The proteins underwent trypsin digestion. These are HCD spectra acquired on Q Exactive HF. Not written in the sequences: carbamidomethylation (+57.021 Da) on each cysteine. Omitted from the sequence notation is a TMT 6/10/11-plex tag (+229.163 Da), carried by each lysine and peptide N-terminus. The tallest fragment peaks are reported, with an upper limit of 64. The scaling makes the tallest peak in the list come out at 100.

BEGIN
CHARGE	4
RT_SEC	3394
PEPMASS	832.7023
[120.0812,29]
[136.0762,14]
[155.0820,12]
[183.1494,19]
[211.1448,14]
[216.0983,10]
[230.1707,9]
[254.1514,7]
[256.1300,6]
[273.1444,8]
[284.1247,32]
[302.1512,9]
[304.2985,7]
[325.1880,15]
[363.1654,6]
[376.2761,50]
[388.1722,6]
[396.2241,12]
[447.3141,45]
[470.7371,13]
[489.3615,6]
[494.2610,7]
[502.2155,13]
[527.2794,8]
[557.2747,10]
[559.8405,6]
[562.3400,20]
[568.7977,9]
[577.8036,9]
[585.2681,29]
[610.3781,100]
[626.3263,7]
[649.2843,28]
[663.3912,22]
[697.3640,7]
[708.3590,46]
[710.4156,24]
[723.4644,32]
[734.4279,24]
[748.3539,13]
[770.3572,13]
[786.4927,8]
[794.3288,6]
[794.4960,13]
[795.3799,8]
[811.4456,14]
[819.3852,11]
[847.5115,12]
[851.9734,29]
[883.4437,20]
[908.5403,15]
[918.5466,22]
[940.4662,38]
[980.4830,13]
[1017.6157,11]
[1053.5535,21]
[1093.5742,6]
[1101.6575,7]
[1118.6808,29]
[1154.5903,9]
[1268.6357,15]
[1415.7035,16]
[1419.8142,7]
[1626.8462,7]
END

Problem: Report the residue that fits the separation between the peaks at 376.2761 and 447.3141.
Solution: For a gap of 71.0380, the match is alanine (A), with residue mass 71.0371.

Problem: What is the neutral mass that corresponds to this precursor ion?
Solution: The expression (m/z − 1.00728) × 4 evaluates to 3326.780 Da.

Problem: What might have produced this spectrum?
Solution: EM(ox)YTLGITNFPIPGEPGFPLNAIYAK - confident

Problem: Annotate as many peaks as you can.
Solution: 376.28 [y(1)], 447.31 [y(2)], 610.38 [y(3)], 723.46 [y(4)], 794.50 [y(5)], 908.54 [y(6)], 1118.68 [y(8)], 559.84 [y(8)++], 1419.81 [y(11)], 710.42 [y(11)++], 851.97 [y(14)++], 770.36 [b(4)], 883.44 [b(5)], 940.47 [b(6)], 1053.55 [b(7)], 1154.59 [b(8)], 1268.64 [b(9)], 1415.70 [b(10)], 1101.66 [y(8)-NH3], 155.08 [int(PG)], 183.15 [int(PI-CO)], 211.14 [int(PI)], 216.10 [int(TN)], 284.12 [int(PGE)], 302.15 [int(PGF)], 325.19 [int(PLN)], 363.17 [int(TNF)], 396.22 [int(PLNA)], 494.26 [int(PIPGE)], 585.27 [int(PGEPGF)], 626.33 [int(PGFPLN)], 120.08 [Imm-F], 136.08 [Imm-Y], 230.17 [tag ion]

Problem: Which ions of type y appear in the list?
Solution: y1, y2, y3, y4, y5, y6, y8, y11 and y14.